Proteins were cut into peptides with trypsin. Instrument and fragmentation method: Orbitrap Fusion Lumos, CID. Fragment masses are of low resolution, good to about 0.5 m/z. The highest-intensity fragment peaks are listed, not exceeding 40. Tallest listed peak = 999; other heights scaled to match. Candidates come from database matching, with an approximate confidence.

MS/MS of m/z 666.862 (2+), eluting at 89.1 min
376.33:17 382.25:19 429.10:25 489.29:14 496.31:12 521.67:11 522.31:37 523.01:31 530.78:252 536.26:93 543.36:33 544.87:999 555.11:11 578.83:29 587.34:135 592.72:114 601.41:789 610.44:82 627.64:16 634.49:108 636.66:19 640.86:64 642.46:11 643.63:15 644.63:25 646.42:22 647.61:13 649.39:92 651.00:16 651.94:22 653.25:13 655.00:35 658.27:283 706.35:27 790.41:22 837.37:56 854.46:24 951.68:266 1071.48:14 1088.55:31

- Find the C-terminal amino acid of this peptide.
  L/I = leucine or isoleucine.

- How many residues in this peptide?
  9 residues long.

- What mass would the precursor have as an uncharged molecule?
  The calculation (m/z − 1.00728) × 2 returns 1331.709 Da.

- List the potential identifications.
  {"[TMT6plex]-IAEYMNHLI": "99%"}

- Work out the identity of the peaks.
  382.25 -> y3, 543.36 -> b3, 544.87 -> b7²⁺, 601.41 -> b8²⁺, 706.35 -> b4, 790.41 -> y6, 837.37 -> b5, 951.68 -> b6, 1088.55 -> b7

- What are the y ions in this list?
  y3 and y6.